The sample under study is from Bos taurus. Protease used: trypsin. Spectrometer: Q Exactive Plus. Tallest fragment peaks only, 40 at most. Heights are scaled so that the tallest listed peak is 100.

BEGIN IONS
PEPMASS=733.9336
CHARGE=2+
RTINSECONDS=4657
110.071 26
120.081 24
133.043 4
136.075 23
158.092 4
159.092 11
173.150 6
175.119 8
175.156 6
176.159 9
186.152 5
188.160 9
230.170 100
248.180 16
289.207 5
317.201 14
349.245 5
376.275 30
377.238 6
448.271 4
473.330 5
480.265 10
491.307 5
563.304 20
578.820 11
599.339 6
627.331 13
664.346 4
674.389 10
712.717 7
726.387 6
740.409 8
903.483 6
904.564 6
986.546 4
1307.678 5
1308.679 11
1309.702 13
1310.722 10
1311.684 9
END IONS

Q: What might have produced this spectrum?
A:
1. (tmt)-FADLSNTLK(tmt)	near certain, 99%

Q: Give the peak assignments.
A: tag ion = 230.170 | y1+ = 376.275 | immonium F = 120.081 | b3+ = 563.304 | b1+ = 377.238 | y6+ = 904.564 | a1+ = 349.245 | b2+ = 448.271

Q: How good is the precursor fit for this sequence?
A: The calculated m/z equals 733.9346; accordingly, the error equals -1.3 ppm.

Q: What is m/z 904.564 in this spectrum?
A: The peak at m/z 904.564 is assigned to y6+, which represents the last 6 residues (LSNTLK), charge 1+.

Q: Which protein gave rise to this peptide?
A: Cysteine-rich secretory protein 2 (CRISP3, Q3ZCL0), residues 27 to 35.

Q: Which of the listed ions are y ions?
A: y1 and y6.